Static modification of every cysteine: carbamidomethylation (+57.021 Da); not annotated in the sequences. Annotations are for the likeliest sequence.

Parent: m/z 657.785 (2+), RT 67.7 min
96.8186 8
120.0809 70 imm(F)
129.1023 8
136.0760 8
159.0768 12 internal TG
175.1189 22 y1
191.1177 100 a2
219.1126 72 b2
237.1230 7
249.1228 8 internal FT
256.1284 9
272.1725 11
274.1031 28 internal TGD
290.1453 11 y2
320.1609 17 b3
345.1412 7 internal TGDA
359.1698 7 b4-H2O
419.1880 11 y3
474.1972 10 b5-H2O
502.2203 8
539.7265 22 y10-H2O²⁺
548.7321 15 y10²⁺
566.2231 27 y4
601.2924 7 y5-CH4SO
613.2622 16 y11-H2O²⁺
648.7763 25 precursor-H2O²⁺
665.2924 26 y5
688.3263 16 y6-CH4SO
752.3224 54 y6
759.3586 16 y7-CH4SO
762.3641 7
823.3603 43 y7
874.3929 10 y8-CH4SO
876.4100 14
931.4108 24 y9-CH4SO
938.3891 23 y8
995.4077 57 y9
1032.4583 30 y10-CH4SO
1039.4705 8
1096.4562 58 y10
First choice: AFTGDASVM[+15.9949]EDR
Assignment confidence: secure, 99%
Mods: oxidation on M9
Elemental formula: C53H83N15O22S
Calculated mass: 1313.5558 Da
Explained intensity: 91%
Backbone bonds with an ion: 10 of 11
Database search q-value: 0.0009
Neutral mass: 1313.555 Da

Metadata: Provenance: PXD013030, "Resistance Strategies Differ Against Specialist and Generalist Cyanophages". Enzyme used for proteolysis: trypsin. Data were collected with HCD fragmentation on Q Exactive.